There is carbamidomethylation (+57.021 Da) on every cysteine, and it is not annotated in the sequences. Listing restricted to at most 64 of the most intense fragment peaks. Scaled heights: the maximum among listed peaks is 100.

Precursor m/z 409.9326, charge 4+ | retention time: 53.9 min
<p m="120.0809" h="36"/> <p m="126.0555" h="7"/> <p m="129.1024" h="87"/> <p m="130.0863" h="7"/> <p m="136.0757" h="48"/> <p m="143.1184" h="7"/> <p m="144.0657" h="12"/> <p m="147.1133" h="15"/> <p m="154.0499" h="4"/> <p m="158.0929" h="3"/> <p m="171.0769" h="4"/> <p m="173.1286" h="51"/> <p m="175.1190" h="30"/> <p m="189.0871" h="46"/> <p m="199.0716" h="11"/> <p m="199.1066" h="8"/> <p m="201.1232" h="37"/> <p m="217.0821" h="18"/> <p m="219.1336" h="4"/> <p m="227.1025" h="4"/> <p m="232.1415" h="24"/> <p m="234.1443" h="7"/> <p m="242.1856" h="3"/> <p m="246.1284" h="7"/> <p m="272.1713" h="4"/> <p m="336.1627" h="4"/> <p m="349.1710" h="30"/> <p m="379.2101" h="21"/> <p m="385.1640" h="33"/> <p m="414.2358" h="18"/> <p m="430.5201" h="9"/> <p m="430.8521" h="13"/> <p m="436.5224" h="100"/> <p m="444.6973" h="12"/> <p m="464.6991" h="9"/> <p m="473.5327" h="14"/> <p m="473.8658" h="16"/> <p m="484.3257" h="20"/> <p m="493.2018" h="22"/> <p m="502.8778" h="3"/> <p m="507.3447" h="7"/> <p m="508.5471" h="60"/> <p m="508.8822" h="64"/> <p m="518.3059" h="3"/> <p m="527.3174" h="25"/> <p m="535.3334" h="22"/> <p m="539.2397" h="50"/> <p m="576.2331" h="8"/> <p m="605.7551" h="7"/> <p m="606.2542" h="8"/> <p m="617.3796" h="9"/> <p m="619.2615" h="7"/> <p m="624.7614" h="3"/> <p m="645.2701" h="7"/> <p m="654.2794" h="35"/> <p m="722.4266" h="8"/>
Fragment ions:
175.1190  y1
232.1415  y2
379.2101  y3
539.2397  y4
605.7551  y10 2+
654.2794  y11 2+
436.5224  y11 3+
508.5471  y13 3+
201.1232  b2
158.0929  y1-NH3
645.2701  y11-H2O 2+
173.1286  a2
189.0871  internal SE-CO
199.0716  internal SE-H2O
199.1066  internal EP-CO
217.0821  internal SE
227.1025  internal EP
120.0809  imm(F)
136.0757  imm(Y)
508.8822  y13 3+ M+1
606.2542  y10 2+ M+1
Top hit: LSEPYKGIGDCFGR + a calcium ion in place of two protons (+37.947 Da) (site open)
P(correct): 90%
Precursor neutral mass: 1635.701 Da

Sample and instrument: Sample organism: Arabidopsis thaliana. Sample conditions: strain: Col-0; material: roots; treatment: naphthyl acetic acid; dose: 5 µM; time: 3 days after treatment (17 days growth); medium: 0.3x Murashige and Skoog, 1% sucrose, liquid; extract: anti-GFP co-immunoprecipitation of crosslinked microsomes. The digestion used trypsin. The measurements were made on Q Exactive.